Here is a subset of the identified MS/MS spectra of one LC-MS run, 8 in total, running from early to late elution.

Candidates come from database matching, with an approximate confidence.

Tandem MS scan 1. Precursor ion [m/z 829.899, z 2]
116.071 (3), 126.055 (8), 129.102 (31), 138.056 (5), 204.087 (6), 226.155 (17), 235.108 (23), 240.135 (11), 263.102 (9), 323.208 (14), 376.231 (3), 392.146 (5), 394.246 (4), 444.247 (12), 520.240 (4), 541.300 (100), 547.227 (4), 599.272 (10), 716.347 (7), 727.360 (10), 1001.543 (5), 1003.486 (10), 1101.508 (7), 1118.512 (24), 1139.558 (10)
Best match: DFEKPKEEDPPKAE
Estimated probability: 90%
PTMs: none; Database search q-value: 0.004
Ions assigned: 226.155 is KP internal, 235.108 is a2, 263.102 is b2, 323.208 is PPK internal, 392.146 is b3, 394.246 is PPKA internal, 444.247 is y4, 520.240 is b4, 541.300 is y5, 599.272 is b5-H2O, 1003.486 is b8, 1118.512 is b9, 1139.558 is y10

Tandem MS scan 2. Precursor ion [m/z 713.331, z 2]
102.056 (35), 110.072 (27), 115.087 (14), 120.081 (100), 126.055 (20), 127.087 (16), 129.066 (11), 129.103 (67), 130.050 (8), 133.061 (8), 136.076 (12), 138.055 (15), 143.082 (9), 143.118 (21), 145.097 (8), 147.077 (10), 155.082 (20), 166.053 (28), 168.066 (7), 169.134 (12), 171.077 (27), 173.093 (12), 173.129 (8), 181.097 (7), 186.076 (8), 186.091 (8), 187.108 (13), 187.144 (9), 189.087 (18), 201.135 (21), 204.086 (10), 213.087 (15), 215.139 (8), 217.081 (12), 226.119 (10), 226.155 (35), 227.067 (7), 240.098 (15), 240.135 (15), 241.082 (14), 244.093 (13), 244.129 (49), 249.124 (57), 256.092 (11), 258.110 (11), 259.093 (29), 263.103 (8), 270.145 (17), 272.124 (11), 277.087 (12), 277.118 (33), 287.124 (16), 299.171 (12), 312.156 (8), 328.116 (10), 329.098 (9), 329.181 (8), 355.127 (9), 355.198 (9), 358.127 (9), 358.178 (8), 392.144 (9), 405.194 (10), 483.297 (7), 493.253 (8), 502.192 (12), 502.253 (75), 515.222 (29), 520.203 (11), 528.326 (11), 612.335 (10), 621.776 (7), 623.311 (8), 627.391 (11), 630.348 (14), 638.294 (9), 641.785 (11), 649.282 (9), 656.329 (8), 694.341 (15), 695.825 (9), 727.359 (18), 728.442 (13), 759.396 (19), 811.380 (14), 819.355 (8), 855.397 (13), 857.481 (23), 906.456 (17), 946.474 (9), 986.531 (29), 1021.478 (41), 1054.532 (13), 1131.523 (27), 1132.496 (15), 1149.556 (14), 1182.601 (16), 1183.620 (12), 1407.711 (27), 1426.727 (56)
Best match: FEQDFEKPKEE
Estimated probability: 99%
PTMs: none; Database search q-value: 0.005
Ions assigned: 102.056 is imm(E), 120.081 is imm(F), 130.050 is y1-H2O, 249.124 is a2, 259.093 is y2-H2O, 277.118 is b2, 355.198 is EKP internal, 392.144 is DFE internal, 405.194 is y3, 483.297 is EKPK internal, 502.192 is b4-H2O, 502.253 is y4, 520.203 is b4, 612.335 is y5-H2O, 630.348 is y5, 759.396 is y6, 906.456 is y7, 1021.478 is b8, 1131.523 is y9-H2O, 1149.556 is b9

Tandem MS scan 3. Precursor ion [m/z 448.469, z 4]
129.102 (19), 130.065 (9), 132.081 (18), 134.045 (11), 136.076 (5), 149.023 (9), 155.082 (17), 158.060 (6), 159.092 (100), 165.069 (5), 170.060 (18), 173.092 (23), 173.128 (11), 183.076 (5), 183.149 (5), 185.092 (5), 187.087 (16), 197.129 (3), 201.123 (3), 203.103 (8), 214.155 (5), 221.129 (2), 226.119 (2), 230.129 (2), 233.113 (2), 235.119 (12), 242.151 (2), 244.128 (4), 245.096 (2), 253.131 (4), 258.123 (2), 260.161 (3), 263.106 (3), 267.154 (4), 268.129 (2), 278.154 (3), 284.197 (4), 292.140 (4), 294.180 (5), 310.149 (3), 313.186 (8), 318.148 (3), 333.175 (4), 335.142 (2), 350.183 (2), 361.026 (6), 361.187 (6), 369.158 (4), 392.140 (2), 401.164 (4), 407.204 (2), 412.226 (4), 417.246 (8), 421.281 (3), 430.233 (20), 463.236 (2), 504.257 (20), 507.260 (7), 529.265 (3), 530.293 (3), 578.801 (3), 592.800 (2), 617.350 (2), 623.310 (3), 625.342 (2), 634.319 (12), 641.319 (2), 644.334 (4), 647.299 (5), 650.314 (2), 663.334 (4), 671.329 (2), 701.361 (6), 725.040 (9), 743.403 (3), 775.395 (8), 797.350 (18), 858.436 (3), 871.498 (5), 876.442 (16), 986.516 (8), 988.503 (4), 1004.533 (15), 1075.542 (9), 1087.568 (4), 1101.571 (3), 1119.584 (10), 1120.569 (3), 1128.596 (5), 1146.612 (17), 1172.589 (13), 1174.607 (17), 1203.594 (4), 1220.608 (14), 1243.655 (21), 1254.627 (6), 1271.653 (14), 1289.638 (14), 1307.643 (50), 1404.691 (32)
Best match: EAWPSTDKTKREEVD
Estimated probability: 99%
PTMs: none; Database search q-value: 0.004
Ions assigned: 134.045 is y1, 159.092 is imm(W), 173.092 is a2, 183.076 is b2-H2O, 233.113 is y2, 369.158 is b3-H2O, 401.164 is PSTD internal, 529.265 is PSTDK internal, 647.299 is y5, 775.395 is y6, 858.436 is y7-H2O, 876.442 is y7, 986.516 is y8-H2O, 1004.533 is y8, 1203.594 is y10-NH3, 1220.608 is y10, 1289.638 is y11-H2O, 1307.643 is y11, 1404.691 is y12

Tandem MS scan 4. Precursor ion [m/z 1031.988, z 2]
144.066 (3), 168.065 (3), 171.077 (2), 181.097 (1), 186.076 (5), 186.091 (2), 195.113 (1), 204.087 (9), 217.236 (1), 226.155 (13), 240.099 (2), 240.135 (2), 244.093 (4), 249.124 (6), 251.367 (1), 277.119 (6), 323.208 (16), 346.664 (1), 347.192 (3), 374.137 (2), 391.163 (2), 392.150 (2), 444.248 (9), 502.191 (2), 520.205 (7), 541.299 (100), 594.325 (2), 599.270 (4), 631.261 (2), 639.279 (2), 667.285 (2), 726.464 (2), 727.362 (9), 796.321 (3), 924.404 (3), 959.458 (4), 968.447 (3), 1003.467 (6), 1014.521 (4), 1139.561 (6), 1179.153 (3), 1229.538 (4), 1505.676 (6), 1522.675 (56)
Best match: FEQDFEKPKEEDPPKAE
Estimated probability: 98%
PTMs: none; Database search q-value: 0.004
Ions assigned: 195.113 is PP internal, 226.155 is KP internal, 244.093 is QD internal, 249.124 is a2, 277.119 is b2, 323.208 is PPK internal, 347.192 is y3, 391.163 is QDF internal, 444.248 is y4, 502.191 is b4-H2O, 520.205 is b4, 541.299 is y5, 599.270 is PKEED internal, 796.321 is b6, 924.404 is b7, 1003.467 is b8-H2O, 1139.561 is y10, 1522.675 is b12

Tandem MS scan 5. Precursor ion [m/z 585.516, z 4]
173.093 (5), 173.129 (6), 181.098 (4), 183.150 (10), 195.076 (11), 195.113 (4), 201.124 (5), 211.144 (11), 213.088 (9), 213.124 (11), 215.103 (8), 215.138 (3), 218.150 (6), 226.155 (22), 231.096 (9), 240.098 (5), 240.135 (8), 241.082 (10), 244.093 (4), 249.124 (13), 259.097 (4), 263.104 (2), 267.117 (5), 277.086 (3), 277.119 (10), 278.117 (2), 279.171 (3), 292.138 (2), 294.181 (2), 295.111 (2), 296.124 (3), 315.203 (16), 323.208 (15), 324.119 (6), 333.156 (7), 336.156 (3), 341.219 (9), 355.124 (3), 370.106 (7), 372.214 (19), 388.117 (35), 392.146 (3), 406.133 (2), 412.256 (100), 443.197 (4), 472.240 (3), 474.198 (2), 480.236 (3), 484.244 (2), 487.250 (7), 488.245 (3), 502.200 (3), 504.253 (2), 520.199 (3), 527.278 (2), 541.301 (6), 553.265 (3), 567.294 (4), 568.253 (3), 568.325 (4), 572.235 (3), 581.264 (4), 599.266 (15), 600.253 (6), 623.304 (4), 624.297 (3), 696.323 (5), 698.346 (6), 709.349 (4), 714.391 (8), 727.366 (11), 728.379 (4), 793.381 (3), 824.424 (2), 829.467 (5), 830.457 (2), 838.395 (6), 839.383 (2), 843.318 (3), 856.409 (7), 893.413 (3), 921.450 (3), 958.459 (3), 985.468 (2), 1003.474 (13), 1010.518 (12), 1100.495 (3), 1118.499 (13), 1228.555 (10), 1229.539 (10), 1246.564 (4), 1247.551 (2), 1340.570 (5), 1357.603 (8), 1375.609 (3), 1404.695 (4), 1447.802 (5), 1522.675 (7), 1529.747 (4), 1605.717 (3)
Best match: EEM(ox)FEQDFEKPKEEDPPKA
Estimated probability: 99%
PTMs: oxidation on M3; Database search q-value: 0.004
Ions assigned: 201.124 is y2-NH3, 218.150 is y2, 231.096 is a2, 241.082 is b2-H2O, 259.097 is b2, 315.203 is y3, 323.208 is PPK internal, 388.117 is b3-H2O, 392.146 is DFE internal, 406.133 is b3, 412.256 is y4, 472.240 is y12+++, 484.244 is PKEE internal, 527.278 is y5, 553.265 is y14+++, 581.264 is p-NH3++++, 599.266 is PKEED internal, 696.323 is PKEEDP internal, 958.459 is y16-H2O++, 1010.518 is y9, 1529.747 is y13

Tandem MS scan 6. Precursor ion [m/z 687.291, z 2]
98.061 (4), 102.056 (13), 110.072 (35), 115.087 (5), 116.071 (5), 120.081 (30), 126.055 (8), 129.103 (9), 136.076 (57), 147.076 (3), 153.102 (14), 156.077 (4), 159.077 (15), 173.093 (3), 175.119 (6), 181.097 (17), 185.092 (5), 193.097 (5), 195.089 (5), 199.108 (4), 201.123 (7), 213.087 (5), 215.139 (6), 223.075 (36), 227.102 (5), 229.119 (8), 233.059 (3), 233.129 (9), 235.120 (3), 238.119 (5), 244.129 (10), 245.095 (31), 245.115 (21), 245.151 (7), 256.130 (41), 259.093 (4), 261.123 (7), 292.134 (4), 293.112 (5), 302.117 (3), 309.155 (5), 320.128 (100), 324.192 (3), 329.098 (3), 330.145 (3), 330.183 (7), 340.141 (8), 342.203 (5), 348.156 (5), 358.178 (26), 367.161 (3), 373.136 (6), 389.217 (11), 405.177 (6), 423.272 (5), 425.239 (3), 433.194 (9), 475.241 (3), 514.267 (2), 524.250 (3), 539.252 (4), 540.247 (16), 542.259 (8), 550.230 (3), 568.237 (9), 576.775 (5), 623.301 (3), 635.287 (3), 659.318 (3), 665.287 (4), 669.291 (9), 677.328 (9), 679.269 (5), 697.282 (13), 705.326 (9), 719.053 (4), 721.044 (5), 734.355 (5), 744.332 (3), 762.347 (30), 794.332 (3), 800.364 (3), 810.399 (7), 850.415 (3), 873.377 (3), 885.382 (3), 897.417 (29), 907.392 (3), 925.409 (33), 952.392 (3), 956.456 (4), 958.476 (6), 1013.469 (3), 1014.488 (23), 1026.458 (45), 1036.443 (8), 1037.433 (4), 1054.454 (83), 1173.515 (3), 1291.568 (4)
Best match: PPYPSYGYEPM(ox)G
Estimated probability: 99%
PTMs: oxidation on M11; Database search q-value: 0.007
Ions assigned: 102.056 is imm(E), 136.076 is imm(Y), 159.077 is y2-CH4SO, 223.075 is y2, 256.130 is y3-CH4SO, 302.117 is y3-H2O, 320.128 is y3, 330.145 is YPS-H2O internal, 330.183 is a3, 348.156 is YPS internal, 358.178 is b3, 405.177 is PSYG internal, 514.267 is a5, 524.250 is b5-H2O, 542.259 is b5, 568.237 is PSYGY internal, 677.328 is a6, 697.282 is PSYGYE internal, 705.326 is b6, 734.355 is a7, 744.332 is b7-H2O, 762.347 is b7, 897.417 is a8, 907.392 is b8-H2O, 925.409 is b8, 1026.458 is a9, 1036.443 is b9-H2O, 1054.454 is b9

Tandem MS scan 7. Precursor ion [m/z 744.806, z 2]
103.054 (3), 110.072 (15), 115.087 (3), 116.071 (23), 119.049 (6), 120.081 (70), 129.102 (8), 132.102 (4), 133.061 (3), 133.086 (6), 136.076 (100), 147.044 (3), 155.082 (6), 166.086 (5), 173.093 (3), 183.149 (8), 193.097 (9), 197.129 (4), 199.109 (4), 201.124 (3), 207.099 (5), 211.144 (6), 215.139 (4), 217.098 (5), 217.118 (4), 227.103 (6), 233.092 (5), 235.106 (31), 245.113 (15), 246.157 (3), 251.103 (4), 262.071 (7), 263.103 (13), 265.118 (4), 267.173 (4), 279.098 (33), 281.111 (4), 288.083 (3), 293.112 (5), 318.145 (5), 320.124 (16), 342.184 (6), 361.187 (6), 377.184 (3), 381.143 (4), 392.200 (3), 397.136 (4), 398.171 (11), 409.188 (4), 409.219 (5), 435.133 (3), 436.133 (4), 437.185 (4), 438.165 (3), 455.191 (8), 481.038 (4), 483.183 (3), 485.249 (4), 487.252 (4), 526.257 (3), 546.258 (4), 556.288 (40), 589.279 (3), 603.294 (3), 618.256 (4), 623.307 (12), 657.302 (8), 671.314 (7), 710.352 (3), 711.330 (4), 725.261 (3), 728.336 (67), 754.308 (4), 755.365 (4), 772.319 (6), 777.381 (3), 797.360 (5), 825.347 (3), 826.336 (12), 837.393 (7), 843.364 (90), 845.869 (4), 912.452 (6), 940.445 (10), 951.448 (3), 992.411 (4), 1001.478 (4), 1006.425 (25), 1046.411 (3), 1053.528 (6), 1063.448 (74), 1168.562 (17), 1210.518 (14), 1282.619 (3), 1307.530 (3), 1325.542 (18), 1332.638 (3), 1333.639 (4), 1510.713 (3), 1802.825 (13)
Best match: YDFGYDGDFYRA
Estimated probability: 99%
PTMs: none; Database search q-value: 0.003
Ions assigned: 120.081 is imm(F), 136.076 is imm(Y), 235.106 is DF-CO internal, 246.157 is y2, 251.103 is a2, 263.103 is DF internal, 279.098 is b2, 288.083 is DGD internal, 320.124 is DFG internal, 398.171 is a3, 409.219 is y3, 455.191 is a4, 483.183 is b4, 556.288 is y4, 671.314 is y5, 728.336 is y6, 825.347 is y7-H2O, 826.336 is y7-NH3, 843.364 is y7, 1006.425 is y8, 1063.448 is y9, 1210.518 is y10, 1307.530 is y11-H2O, 1325.542 is y11

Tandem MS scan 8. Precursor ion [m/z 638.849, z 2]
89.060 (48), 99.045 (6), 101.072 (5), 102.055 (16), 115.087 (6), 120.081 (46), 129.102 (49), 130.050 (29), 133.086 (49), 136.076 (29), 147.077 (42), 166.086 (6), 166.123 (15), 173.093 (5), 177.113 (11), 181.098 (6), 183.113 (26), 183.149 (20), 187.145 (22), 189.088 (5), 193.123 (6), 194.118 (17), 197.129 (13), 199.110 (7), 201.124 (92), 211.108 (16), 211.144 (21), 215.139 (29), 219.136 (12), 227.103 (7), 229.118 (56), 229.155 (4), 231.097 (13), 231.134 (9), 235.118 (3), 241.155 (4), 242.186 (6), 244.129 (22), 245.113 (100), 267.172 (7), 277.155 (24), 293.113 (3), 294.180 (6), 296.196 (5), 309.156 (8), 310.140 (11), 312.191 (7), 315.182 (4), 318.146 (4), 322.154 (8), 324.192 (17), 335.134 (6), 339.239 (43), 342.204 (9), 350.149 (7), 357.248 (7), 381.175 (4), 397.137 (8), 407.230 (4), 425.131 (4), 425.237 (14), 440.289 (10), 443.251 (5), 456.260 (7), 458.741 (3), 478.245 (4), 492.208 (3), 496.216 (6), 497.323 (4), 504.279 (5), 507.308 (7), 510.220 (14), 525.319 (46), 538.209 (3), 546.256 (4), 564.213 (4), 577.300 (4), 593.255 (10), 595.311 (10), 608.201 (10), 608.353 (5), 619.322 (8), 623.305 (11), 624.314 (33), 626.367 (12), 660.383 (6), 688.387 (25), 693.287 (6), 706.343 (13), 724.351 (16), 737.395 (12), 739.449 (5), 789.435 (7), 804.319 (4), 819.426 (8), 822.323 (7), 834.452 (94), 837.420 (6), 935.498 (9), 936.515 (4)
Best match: EVLTPLKWYQ
Estimated probability: 99%
PTMs: none; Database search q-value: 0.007
Ions assigned: 101.072 is imm(Q), 102.055 is a1, 130.050 is y1-NH3, 136.076 is imm(Y), 147.077 is y1, 201.124 is a2, 211.108 is b2-H2O, 229.118 is b2, 293.113 is y2-NH3, 294.180 is LTP-H2O internal, 310.140 is y2, 312.191 is LTP internal, 324.192 is b3-H2O, 339.239 is PLK internal, 342.204 is b3, 425.237 is b4-H2O, 440.289 is TPLK internal, 443.251 is b4, 478.245 is KWY internal, 496.216 is y3, 525.319 is PLKW internal, 624.314 is y4, 688.387 is PLKWY internal, 737.395 is y5, 834.452 is y6, 935.498 is y7

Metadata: Species: Homo sapiens. Experimental condition: material: tooth enamel (archaeological remains). Proteolytic digestion was not part of the sample preparation. MS/MS acquired on Q Exactive.